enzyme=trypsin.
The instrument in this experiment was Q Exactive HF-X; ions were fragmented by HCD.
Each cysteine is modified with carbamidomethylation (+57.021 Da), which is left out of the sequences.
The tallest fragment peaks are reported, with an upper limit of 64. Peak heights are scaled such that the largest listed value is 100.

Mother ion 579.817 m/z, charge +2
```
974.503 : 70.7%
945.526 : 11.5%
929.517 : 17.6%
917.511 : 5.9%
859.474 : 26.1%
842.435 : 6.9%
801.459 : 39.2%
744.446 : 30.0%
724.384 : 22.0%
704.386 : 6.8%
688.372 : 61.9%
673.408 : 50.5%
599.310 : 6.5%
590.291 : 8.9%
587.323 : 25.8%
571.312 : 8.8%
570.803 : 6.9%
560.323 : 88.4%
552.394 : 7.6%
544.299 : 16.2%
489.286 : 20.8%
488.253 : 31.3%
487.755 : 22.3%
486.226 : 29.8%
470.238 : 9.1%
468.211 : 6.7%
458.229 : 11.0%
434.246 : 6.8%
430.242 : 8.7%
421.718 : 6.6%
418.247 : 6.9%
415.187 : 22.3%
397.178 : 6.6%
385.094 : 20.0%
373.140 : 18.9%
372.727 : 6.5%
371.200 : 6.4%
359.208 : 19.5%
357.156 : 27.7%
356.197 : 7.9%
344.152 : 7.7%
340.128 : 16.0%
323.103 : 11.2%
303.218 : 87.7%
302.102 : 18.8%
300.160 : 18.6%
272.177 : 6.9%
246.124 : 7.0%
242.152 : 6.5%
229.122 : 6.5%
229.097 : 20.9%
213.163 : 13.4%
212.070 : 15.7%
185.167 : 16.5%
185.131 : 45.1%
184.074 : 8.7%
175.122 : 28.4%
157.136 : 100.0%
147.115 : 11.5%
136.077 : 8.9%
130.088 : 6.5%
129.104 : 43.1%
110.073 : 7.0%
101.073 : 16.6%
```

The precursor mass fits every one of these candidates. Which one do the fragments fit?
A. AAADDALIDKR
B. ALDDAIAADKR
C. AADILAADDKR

B, namely ALDDAIAADKR. Ion matches (b and y): 4 for A, 18 for B and 5 for C.

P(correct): 99%
Fragment annotation: 157.136 [a2], 175.122 [y1], 185.131 [b2], 229.122 [int LD], 300.160 [b3], 302.102 [int DDA], 303.218 [y2], 344.152 [int LDD], 371.200 [int DAIA], 372.727 [y7 2+], 397.178 [b4-H2O], 415.187 [b4], 418.247 [y3], 430.242 [y8 2+], 458.229 [a5], 468.211 [b5-H2O], 486.226 [b5], 487.755 [y9 2+], 489.286 [y4], 544.299 [y10 2+], 560.323 [y5], 599.310 [b6], 673.408 [y6], 744.446 [y7], 859.474 [y8], 974.503 [y9]